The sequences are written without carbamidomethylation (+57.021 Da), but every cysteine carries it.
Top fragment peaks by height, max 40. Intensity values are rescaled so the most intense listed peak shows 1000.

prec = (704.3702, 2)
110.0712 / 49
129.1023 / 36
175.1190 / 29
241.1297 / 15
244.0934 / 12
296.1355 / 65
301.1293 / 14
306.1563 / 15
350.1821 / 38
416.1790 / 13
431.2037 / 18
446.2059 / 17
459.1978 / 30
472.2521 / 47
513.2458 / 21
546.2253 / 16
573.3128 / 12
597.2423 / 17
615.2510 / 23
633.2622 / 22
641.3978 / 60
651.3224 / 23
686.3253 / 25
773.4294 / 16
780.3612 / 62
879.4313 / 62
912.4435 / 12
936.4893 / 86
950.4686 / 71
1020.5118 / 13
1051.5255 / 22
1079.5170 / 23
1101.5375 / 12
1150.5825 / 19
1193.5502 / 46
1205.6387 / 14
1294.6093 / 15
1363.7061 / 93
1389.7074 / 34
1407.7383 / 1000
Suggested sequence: TRVDYTVGQNVR [90%]
Modified residues: none
Precursor mass error: -0.6 ppm
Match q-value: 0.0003
Neutral mass: 1406.726 Da
Residues the ladder does not order: T1-R2, T6-V7, G8-Q9, N10-V11
Peak identities: 175.1190 = y(1); 241.1297 = b(2)-NH3; 472.2521 = b(4); 573.3128 = y(5); 773.4294 = y(7); 936.4893 = y(8); 1020.5118 = b(9); 1051.5255 = y(9); 1150.5825 = y(10); 1407.7383 = precursor
Apparently also in the isolation window: ITNEAVEQQYGR/2 at m/z 704.35, with 651.3224 = y(5); 780.3612 = y(6); 879.4313 = y(7); 950.4686 = y(8); 1079.5170 = y(9); 1193.5502 = y(10); 1294.6093 = y(11)

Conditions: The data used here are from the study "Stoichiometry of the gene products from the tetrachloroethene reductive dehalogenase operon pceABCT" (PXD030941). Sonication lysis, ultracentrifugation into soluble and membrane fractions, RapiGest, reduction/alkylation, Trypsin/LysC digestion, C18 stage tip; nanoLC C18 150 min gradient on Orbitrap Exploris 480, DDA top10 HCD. Proteolysis was carried out with trypsin. Spectrometer: Orbitrap Exploris 480.